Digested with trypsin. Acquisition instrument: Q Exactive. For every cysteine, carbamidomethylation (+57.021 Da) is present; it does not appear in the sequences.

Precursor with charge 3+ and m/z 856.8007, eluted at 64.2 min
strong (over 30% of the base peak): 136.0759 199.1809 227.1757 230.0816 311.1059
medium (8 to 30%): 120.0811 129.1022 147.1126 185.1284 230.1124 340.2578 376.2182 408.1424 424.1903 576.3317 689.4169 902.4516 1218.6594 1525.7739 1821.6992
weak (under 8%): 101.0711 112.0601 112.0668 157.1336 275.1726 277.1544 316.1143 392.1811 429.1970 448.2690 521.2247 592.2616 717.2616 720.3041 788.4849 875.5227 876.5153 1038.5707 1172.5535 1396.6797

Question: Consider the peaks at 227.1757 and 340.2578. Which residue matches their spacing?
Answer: The step is 113.0821; leucine or isoleucine (L/I) has residue mass 113.0841 and matches it.

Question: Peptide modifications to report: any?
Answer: None.

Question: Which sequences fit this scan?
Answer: ILLAEDYLIKDENYSVLSLTQK
Match confidence: 99%

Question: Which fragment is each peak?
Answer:
199.1809: a2
227.1757: b2
136.0759: immonium Y
129.1022: y1-H2O
576.3317: y5
376.2182: y3
185.1284: int LA
689.4169: y6
147.1126: y1
340.2578: b3
230.1124: int TQ
521.2247: int EDYL
1396.6797: y12
875.5227: y8
101.0711: immonium Q
1038.5707: y9
788.4849: y7
316.1143: int AED
275.1726: y2
157.1336: int LA-CO
392.1811: int DYL
277.1544: int YL
429.1970: int LAED

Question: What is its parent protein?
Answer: DNA helicase RecQ (recQ, S6A2D8, Treponema pedis), residues 485 to 506.

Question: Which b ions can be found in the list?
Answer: b2 and b3.